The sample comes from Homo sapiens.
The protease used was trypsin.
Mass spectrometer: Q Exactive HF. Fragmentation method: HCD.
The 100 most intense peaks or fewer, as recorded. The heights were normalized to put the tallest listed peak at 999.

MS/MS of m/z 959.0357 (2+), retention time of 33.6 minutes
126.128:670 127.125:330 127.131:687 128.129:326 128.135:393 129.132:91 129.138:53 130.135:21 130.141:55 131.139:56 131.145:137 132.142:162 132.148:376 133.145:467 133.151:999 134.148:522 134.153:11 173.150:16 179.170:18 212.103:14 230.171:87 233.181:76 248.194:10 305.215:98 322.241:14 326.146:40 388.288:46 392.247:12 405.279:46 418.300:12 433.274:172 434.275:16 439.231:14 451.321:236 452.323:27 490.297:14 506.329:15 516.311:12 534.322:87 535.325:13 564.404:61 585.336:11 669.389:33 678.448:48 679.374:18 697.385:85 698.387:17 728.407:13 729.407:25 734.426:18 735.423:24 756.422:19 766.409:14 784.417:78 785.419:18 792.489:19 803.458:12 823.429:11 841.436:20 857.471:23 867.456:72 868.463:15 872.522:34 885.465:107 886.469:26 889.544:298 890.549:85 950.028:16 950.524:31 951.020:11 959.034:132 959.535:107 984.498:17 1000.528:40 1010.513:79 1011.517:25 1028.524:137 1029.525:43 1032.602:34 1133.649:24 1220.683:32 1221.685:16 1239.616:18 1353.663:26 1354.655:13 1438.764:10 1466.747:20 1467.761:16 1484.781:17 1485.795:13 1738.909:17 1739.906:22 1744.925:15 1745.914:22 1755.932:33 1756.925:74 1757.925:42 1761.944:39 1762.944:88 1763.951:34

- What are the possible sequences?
  [+304.2071]-QTYSTE[+14.0157]PNNLK[+304.2071]
Posterior probability: 0.90
Also possible: none in contention

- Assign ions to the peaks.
  tag reporter	133.151
tag reporter	127.131
tag reporter	126.128
tag reporter	134.148
tag reporter	133.145
tag reporter	128.135
tag reporter	132.148
tag reporter	127.125
tag reporter	128.129
y_5	889.544
y_1	451.321
b_1	433.274
tag reporter	132.142
b_6	1028.524
tag reporter	131.145
precursor++	959.034
precursor++ iso1	959.535
b_5	885.465
cleaved tag	305.215
tag reporter	129.132
b_2	534.322
b_3	697.385
y_5 iso1	890.549
b_6-H2O	1010.513
b_4	784.417
b_5-H2O	867.456
y_2	564.404
tag reporter	131.139
tag reporter	130.141
tag reporter	129.138
y_3	678.448
a_1	405.279
b_6 iso1	1029.525
internal-PNN	326.146
a_6	1000.528
y_6	1032.602
y_5-NH3	872.522
a_3	669.389
y_8	1220.683
precursor-NH3++	950.524
y_1 iso1	452.323
b_5 iso1	886.469
b_9	1353.663
b_6-H2O iso1	1011.517
y_7	1133.649
a_5	857.471
tag reporter	130.135
b_10	1466.747
a_4	756.422
y_4	792.489
b_8	1239.616
b_4 iso1	785.419
b_3-H2O	679.374
y_10	1484.781
b_3 iso1	698.387
y_8 iso1	1221.685
b_10 iso1	1467.761
precursor-H2O++	950.028
b_1 iso1	434.275
b_5-H2O iso1	868.463
a_2	506.329
internal-PN	212.103
internal-PNNL	439.231
b_4-H2O	766.409
y_10 iso1	1485.795
b_2 iso1	535.325
b_9 iso1	1354.655
b_2-H2O	516.311
tag reporter	134.153
precursor-NH3++ iso1	951.020

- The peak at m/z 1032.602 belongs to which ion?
  The ion observed at m/z 1032.602 is y_6. It represents the last 6 residues (EPNNLK), charge 1+.

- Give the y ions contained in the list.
  y1, y2, y3, y4, y5, y6, y7, y8 and y10.

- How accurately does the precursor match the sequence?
  The calculated m/z equals 959.0323; accordingly, the error equals +3.6 ppm.